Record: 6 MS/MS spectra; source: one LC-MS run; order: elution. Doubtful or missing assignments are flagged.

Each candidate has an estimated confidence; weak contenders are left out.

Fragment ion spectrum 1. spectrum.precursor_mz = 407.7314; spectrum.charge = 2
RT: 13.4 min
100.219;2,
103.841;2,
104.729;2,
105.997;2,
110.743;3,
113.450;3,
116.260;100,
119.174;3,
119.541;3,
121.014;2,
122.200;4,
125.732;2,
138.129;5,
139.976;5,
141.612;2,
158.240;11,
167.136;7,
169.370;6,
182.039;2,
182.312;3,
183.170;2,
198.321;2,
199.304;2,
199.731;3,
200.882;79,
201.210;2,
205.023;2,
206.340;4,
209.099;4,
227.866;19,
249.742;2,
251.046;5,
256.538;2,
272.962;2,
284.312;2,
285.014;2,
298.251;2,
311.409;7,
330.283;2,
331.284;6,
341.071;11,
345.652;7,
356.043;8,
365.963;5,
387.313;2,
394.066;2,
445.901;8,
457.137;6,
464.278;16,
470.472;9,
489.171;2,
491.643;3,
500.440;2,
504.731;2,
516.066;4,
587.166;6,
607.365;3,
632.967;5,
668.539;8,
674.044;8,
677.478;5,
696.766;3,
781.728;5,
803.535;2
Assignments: -
Rank 1: no reliable match

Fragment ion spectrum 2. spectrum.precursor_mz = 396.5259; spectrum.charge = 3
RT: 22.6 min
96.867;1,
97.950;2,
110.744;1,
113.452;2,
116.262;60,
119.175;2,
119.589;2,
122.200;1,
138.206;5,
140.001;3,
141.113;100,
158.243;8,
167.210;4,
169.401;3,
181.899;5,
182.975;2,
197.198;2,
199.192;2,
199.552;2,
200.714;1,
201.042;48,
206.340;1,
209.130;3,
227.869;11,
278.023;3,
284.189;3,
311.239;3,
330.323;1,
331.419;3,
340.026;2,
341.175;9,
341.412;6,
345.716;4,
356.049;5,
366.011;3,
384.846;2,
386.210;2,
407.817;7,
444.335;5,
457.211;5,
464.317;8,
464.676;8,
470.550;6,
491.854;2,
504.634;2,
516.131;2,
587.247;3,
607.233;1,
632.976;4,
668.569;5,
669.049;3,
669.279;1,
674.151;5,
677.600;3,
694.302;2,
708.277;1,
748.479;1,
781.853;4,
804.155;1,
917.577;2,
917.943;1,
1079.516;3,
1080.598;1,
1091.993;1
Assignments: -
Rank 1: unknown

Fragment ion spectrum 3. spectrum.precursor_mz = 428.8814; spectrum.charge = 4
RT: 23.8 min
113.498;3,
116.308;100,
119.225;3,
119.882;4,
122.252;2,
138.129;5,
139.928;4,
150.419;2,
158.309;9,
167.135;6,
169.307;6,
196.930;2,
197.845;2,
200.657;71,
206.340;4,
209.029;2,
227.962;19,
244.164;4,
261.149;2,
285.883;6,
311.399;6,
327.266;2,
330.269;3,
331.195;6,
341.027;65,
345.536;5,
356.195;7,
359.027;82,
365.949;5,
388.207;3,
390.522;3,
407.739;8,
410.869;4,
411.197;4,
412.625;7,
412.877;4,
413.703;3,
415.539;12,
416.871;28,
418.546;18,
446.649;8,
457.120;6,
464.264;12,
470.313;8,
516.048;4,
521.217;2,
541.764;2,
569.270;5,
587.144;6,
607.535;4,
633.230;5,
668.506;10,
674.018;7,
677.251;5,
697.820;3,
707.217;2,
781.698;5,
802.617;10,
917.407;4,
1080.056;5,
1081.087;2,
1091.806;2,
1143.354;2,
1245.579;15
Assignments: -
Rank 1: not identified

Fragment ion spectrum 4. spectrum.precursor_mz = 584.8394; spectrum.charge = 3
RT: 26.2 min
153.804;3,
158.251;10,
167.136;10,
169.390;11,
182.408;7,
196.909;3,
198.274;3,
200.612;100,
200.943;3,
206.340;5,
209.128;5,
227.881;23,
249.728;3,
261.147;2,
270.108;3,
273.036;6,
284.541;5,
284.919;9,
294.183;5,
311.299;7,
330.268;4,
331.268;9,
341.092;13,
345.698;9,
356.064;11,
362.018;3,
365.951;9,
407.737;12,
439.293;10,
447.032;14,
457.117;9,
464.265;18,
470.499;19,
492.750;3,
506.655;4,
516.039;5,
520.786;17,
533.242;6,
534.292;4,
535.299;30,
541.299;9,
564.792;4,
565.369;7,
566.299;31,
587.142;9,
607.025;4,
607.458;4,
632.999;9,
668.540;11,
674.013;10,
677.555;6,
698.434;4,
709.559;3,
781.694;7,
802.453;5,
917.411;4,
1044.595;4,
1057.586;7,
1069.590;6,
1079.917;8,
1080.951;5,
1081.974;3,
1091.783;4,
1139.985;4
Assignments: -
Rank 1: not identified

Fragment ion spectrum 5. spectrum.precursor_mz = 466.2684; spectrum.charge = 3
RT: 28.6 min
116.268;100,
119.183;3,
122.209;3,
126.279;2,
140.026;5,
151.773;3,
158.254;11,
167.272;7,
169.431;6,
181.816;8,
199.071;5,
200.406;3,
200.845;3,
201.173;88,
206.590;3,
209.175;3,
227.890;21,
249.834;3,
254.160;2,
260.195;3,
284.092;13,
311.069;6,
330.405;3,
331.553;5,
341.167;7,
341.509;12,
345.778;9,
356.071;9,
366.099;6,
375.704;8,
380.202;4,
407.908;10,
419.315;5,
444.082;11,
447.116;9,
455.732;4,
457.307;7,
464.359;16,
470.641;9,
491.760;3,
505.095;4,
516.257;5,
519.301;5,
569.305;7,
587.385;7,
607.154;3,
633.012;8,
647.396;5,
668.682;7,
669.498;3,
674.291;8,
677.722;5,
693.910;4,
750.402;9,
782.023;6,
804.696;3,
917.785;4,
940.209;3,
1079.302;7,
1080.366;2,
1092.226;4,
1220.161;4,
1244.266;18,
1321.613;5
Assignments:
b2 254.160
y2 260.195
y6++ 375.704
b5 519.301
b10++ 569.305
b6 647.396
y6 750.402
Rank 1: RPPPAKPYTEIK
Confidence in the match: 30%
Other contenders: anything else (70%)

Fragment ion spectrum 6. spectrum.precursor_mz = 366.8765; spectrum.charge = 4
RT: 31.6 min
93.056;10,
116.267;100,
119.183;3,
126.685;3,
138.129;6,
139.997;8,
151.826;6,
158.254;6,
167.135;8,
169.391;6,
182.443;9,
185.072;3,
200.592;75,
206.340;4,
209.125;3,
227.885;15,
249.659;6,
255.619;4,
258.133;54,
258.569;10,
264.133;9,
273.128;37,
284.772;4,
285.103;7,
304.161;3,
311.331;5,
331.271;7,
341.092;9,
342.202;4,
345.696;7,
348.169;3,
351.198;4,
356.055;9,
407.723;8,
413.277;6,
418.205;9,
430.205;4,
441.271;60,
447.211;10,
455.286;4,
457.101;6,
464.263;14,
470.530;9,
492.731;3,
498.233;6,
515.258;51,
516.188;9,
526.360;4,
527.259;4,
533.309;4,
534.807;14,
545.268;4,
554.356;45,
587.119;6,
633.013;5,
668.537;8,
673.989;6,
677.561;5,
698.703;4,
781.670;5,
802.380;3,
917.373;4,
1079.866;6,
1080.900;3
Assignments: -
Rank 1: none found

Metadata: Sample: Bombyx mori. Proteins extracted, separated by SDS-PAGE, in-gel digested; peptides analysed by shotgun nanoflow LC-MS/MS on an Ettan MDLC system coupled to an LTQ-Orbitrap. Digestion was done with trypsin. MS used: LTQ Orbitrap.